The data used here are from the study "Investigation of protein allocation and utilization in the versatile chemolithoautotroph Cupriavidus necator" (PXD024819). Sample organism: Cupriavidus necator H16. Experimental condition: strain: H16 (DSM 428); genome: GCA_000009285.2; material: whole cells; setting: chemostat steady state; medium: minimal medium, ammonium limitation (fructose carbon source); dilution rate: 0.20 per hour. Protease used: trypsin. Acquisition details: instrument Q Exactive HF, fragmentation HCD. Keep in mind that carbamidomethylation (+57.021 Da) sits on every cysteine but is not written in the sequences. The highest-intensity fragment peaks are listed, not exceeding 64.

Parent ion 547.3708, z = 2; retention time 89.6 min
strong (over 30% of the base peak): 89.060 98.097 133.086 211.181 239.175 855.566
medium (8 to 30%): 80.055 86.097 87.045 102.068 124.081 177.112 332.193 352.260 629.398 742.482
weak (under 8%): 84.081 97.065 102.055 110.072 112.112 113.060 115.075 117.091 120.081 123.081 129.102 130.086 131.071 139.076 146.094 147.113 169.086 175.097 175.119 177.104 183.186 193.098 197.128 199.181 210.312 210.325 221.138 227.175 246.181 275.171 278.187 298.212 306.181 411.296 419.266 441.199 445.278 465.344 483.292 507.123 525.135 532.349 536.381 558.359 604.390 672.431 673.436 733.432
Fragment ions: 147.11 [y1+] | 275.17 [y3+] | 332.19 [y4+] | 445.28 [y5+] | 558.36 [y6+] | 629.40 [y7+] | 742.48 [y8+] | 855.57 [y9+] | 239.18 [b2+] | 352.26 [b3+] | 465.34 [b4+] | 536.38 [b5+] | 129.10 [y1-H2O+] | 130.09 [y1-NH3+] | 112.11 [a1+] | 211.18 [a2+] | 298.21 [int(IIA)] | 411.30 [int(IIAL)] | 84.08 [K-NH3 immonium] | 86.10 [L/I immonium]
Proposed sequence: [Delta:H(2)C(2)]-IVIIALLGGAK
Estimated confidence: medium
Neutral mass: 1092.727 Da